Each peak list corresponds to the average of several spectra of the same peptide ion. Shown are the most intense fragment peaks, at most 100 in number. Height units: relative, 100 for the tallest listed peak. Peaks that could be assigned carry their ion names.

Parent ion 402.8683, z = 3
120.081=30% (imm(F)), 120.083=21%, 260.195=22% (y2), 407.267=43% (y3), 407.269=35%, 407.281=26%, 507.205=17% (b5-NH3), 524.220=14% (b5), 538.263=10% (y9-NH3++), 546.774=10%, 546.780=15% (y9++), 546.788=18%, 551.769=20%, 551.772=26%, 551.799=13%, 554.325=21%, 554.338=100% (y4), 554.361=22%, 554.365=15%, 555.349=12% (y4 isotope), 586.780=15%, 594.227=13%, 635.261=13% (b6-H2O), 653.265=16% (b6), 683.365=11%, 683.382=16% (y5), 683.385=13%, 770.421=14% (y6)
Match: NNHASEFFLK
Chance of being right: 99%
Formula: C55H79N15O16
Calculated mass: 1205.5829 Da
Residues whose order the peaks leave open: N2-A4, L9-K10

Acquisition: The sample was obtained from Zea mays. For these spectra the fragmentation method was CID.